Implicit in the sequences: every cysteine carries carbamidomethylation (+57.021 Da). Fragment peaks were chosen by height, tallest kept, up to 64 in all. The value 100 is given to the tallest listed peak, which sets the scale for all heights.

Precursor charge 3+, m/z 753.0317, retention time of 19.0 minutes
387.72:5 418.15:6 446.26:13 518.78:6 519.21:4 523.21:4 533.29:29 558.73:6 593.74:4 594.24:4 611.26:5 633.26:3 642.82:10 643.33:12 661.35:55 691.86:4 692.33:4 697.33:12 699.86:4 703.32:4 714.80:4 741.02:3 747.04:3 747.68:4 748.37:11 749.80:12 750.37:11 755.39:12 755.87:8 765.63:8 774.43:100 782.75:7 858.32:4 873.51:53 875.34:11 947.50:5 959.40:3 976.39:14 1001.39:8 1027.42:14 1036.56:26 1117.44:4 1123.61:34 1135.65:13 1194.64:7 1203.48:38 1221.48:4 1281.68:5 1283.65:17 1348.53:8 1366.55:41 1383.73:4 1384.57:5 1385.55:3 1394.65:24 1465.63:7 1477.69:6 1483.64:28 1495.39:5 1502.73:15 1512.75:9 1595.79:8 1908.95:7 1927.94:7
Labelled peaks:
- y7, 774.43
- y6, 661.35
- y8, 873.51
- b13-H2O, 1366.55
- b12-H2O, 1203.48
- y10, 1123.61
- y5, 533.29
- b14, 1483.64
- y9, 1036.56
- b9, 976.39
- y4, 446.26
- y6-H2O, 643.33
- b8, 875.34
- y11, 1194.64
- y18-H2O, 1908.95
- b14-H2O, 1465.63
- y9++, 518.78
- b4, 418.15
- y7++, 387.72
- y12, 1281.68
- b13, 1384.57
- b8-NH3, 858.32
- y13++, 691.86
- b5, 519.21
- b12, 1221.48
- b11-NH3, 1117.44
- b6, 633.26
Candidate: SDQSTNNQTSASYVIQSGEIK - confident
Mods: none
Elemental formula: C92H149N27O39
Monoisotopic mass: 2256.0506 Da
Share of listed intensity explained: 64%
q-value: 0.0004
Precursor neutral mass: 2256.073 Da

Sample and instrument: The origin of the sample is Pythium sp. PV So7. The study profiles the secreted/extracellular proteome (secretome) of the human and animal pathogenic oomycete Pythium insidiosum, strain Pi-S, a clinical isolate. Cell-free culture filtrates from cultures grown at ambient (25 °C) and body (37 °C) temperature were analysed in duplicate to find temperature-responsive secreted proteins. Cell-free culture filtrate from Sabouraud dextrose broth cultures (7 days), concentrated, separated by SDS-PAGE, gel lanes cut and in-gel trypsin digested; nano-LC C18 (45 min gradient), micrOTOF-Q II data-dependent MS/MS; Mascot search against the Pi-S genome. Experimental condition: strain: Pi-S; material: cell-free culture filtrate; medium: Sabouraud dextrose broth; time: 7 days; treatment: 37 °C (body temperature). Cleavage enzyme: trypsin. Instrument used: Bruker Daltonics micrOTOF series.